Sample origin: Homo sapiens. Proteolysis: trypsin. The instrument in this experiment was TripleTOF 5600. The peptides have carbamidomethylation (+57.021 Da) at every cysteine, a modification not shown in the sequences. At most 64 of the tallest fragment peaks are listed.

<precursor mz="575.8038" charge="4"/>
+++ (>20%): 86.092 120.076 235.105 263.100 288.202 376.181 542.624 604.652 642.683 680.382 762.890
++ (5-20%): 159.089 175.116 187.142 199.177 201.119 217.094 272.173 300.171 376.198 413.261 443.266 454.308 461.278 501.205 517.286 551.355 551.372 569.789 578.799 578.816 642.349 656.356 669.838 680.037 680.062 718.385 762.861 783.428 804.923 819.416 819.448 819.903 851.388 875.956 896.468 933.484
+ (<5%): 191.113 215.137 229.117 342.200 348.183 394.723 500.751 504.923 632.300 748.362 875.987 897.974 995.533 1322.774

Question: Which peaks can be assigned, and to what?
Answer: {"175.116": "y1 +R", "288.202": "y2 +L", "517.286": "y4 +ND", "632.300": "y5 +D", "500.751": "y8++ +PDR", "578.799": "y9++ +R", "504.923": "y12+++ +IQD", "542.624": "y13+++ +L", "604.652": "y14+++ +W", "642.349": "y15+++ +L", "680.037": "y16+++ +L", "718.385": "y17+++ +D", "263.100": "b2 +FD", "376.181": "b3 +L", "569.789": "y9-H2O++", "748.362": "y12-NH3++", "804.923": "y13-NH3++", "235.105": "a2", "300.171": "internal LW", "501.205": "internal DRDN", "159.089": "immonium W", "642.683": "y15+++ M+1"}

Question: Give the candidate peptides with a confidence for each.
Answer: FDLLWLIQDRPDRDNDLR, firm, 99%